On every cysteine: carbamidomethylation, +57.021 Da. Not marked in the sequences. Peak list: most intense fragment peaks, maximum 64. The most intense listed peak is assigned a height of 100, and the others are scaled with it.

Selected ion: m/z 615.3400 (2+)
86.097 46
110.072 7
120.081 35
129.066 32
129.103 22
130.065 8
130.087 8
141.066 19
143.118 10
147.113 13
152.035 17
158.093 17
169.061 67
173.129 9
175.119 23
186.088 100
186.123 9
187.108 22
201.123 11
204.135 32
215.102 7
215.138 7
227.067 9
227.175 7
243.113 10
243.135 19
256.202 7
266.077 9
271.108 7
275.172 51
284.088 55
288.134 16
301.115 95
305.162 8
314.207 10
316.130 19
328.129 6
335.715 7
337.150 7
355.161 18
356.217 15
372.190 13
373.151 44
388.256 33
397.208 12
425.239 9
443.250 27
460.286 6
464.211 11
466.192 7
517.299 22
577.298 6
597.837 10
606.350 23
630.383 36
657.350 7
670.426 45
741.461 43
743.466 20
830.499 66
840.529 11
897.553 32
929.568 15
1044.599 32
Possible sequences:
1. GQDVSILEIAGK [near certain, 99%]
PTMs: none | Theoretical neutral mass: 1228.6663 Da | Precursor mass error: -0.7 ppm | Bond coverage: 10 of 11 | Observed mass: 1228.665 Da | Order not fixed by the main ion series: G1-Q2
Identified fragments:
86.097,imm. L/I
129.066,internal-AG
129.103,y1-H2O
130.087,y1-NH3
147.113,y1
158.093,a2
169.061,b2-NH3
173.129,internal-SI-CO
186.088,b2
186.123,y2-H2O
187.108,y2-NH3
201.123,internal-SI
204.135,y2
215.102,internal-DV
215.138,internal-LE-CO
227.175,internal-IL
243.135,internal-LE
275.172,y3
284.088,b3-NH3
301.115,b3
314.207,internal-SIL
356.217,internal-ILE
388.256,y4
443.250,internal-SILE
517.299,y5
630.383,y6
743.466,y7
830.499,y8
929.568,y9
1044.599,y10

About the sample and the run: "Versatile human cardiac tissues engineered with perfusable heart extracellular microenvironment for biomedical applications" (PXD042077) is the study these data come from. Organism: Sus scrofa domesticus. Proteolysis: trypsin. Spectra were acquired by HCD fragmentation; the instrument was Q Exactive HF.